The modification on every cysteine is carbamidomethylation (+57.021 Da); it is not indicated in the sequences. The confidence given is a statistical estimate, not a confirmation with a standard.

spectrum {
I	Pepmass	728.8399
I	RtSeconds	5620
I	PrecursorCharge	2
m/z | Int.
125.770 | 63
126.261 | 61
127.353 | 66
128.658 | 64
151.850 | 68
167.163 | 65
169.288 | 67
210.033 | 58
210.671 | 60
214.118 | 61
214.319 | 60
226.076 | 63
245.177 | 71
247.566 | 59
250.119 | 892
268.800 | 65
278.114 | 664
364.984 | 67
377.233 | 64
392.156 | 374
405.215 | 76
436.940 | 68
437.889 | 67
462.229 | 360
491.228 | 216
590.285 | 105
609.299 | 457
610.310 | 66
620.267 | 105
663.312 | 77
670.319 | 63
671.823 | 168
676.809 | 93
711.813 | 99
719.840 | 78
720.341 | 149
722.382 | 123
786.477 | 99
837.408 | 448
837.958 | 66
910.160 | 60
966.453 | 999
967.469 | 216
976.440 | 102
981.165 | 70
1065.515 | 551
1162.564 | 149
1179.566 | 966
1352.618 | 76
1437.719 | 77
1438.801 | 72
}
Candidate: NYNVEK[Succinyl]FGTER
Match confidence: good
Formula: C63H93N17O23 | Theoretical neutral mass: 1455.6630 Da | Mass error: +1.5 ppm | Bonds covered: 7 of 10 | Protein's organism: Saccharomyces cerevisiae | Cleavage: one end was not made by the enzyme | Order not shown by the fragments: G8-R11
Explained peaks: int. NV (214.118), a(2)+ (250.119), b(2)+ (278.114), b(3)+ (392.156), y(4)+ (462.229), b(4)+ (491.228), y(9)++ (590.285), y(5)+ (609.299), b(5)+ (620.267), y(10)-NH3++ (663.312), y(10)++ (671.823), precursor-H2O++ (719.840), y(6)+ (837.408), y(7)+ (966.453), y(8)+ (1065.515), y(9)+ (1179.566)

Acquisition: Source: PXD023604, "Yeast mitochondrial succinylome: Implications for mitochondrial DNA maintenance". Taxonomy: Saccharomyces cerevisiae. Sample conditions: material: mitochondria (mitoplasts); genotype: wild type; extract: anti-succinyllysine enrichment. The proteins had been digested by trypsin. MS2 spectra: HCD, acquired on LTQ Orbitrap Elite.